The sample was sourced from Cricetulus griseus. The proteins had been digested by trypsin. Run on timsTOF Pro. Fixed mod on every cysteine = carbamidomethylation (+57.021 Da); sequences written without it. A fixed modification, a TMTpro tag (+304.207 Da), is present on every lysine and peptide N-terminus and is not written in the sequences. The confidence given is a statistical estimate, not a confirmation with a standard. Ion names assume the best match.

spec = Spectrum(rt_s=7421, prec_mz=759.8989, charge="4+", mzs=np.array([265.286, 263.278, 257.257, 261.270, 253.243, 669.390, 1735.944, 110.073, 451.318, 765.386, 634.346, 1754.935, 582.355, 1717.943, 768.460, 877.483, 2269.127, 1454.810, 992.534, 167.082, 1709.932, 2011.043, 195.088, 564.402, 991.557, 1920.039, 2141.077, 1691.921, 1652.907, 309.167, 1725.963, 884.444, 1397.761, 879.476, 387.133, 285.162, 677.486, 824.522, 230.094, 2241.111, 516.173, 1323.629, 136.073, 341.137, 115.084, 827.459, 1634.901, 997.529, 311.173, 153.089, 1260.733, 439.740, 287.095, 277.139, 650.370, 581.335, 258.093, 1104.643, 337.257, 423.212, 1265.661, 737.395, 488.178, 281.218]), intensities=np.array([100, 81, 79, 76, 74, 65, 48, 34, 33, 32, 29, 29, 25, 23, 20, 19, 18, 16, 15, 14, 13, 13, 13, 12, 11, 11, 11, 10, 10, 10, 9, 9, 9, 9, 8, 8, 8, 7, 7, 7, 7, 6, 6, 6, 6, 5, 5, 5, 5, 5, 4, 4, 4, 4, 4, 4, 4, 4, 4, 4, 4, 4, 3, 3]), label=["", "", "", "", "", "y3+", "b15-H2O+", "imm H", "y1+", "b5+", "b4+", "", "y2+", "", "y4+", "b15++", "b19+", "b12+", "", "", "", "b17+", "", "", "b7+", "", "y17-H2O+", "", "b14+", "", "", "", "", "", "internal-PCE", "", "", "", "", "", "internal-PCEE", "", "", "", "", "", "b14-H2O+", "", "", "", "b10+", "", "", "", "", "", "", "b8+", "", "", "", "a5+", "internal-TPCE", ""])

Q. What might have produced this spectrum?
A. AGSNMLLIGVHGPTTPCEEVSMK
Confidence in the match: confident, 99%

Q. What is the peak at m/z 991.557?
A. That's b7+ at m/z 991.557, in other words the first 7 residues (AGSNMLL), charge 1+.